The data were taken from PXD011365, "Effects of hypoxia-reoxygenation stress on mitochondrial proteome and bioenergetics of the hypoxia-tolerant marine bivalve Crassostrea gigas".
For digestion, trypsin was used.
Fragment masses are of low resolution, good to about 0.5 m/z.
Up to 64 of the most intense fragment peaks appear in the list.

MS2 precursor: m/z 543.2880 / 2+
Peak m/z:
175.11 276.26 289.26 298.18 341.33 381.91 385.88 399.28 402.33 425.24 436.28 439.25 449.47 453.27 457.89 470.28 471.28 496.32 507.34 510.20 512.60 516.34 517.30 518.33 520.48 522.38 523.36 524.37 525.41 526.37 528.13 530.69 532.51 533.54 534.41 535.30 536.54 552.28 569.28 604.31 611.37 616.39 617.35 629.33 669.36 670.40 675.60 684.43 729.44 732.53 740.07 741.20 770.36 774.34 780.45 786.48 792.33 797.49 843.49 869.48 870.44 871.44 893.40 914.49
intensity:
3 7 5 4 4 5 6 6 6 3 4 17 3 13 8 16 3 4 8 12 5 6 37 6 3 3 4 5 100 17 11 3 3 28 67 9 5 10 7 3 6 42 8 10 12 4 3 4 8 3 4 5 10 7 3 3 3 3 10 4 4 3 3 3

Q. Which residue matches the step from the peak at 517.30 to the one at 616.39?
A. The spacing comes out at 99.09. That corresponds to valine (V), residue mass 99.07.

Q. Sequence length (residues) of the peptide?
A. 10 residues long.

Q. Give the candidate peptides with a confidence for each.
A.
#1 GNANLVDLNR, probability 99%

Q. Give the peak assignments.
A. 175.11 = y1, 289.26 = y2, 402.33 = y3, 453.27 = b5-NH3, 470.28 = b5, 471.28 = b5 iso1, 517.30 = y4, 518.33 = y4 iso1, 534.41 = prec-H2O^2, 552.28 = b6-NH3, 569.28 = b6, 616.39 = y5, 617.35 = y5 iso1, 684.43 = b7, 729.44 = y6, 780.45 = b8-NH3, 797.49 = b8, 843.49 = y7, 893.40 = b9-H2O, 914.49 = y8

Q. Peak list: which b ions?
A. b5, b6, b7 and b8.

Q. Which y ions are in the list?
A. y1, y2, y3, y4, y5, y6, y7 and y8.

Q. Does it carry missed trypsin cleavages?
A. There are none.

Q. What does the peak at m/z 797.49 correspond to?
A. The identity of the m/z 797.49 peak is b8: the first 8 residues (GNANLVDL), charge 1+.